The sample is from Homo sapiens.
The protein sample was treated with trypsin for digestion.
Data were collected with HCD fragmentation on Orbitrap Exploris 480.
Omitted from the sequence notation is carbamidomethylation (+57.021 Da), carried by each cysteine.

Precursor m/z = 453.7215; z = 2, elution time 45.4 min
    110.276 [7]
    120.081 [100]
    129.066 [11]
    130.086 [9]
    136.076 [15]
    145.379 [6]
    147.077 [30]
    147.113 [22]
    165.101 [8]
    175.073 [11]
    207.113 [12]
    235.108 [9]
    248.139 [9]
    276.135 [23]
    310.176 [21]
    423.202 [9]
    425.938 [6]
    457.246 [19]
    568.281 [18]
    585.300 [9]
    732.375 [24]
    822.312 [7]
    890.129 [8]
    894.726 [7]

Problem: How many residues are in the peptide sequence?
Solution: 7 residues long.

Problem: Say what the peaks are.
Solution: 147.113 (y1 +K), 310.176 (y2 +Y), 457.246 (y3 +F), 585.300 (y4 +Q), 732.375 (y5 +F), 175.073 (b2 +SS), 130.086 (y1-NH3), 568.281 (y4-NH3), 147.077 (a2), 207.113 (int(SF-CO)), 235.108 (int(SF)), 248.139 (int(FQ-CO)), 276.135 (int(FQ)), 423.202 (int(FQF)), 120.081 (immonium F), 136.076 (immonium Y)

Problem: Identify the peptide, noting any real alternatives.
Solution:
1) SSFQFYK, probability 0.99